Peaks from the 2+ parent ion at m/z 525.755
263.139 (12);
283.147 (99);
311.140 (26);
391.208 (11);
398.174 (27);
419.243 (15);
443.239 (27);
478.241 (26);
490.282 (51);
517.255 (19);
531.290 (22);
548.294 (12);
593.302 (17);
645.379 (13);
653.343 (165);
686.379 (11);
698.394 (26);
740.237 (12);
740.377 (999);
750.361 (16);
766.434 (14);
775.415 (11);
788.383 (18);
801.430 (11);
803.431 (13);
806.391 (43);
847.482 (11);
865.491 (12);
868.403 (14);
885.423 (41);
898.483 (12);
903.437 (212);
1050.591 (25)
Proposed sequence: FYSYARPF (confidence 99%)
Modifications: none
Calculated monoisotopic mass: 1049.4971 Da
Share of listed intensity explained: 84%
Cleavages seen: 7 of 7
Interpreted peaks:
263.139 (12) y2;
283.147 (99) a2;
311.140 (26) b2;
391.208 (11) internal YAR;
398.174 (27) b3;
419.243 (15) y3;
443.239 (27) n/a;
478.241 (26) internal SYAR;
490.282 (51) y4;
517.255 (19) n/a;
531.290 (22) n/a;
548.294 (12) n/a;
593.302 (17) n/a;
645.379 (13) n/a;
653.343 (165) y5;
686.379 (11) n/a;
698.394 (26) n/a;
740.237 (12) n/a;
740.377 (999) y6;
750.361 (16) n/a;
766.434 (14) n/a;
775.415 (11) n/a;
788.383 (18) b6;
801.430 (11) n/a;
803.431 (13) n/a;
806.391 (43) n/a;
847.482 (11) n/a;
865.491 (12) n/a;
868.403 (14) b7-NH3;
885.423 (41) b7;
898.483 (12) n/a;
903.437 (212) y7;
1050.591 (25) n/a

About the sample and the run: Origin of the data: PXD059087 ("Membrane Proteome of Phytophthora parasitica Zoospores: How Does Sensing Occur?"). Origin (species): Phytophthora nicotianae. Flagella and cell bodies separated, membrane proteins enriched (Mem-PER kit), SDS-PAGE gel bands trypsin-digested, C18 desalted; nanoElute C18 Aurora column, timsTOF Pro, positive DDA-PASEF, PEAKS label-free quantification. Sample conditions: material: zoospore flagella membrane fraction; time: zoospore stage; medium: V8 liquid medium, then 2% water agar for 7 days, zoospores released in water; extract: membrane-enriched (Mem-PER), SDS-PAGE gel band in-gel tryptic digest. Digestion enzyme: trypsin. Instrument of acquisition: timsTOF Pro.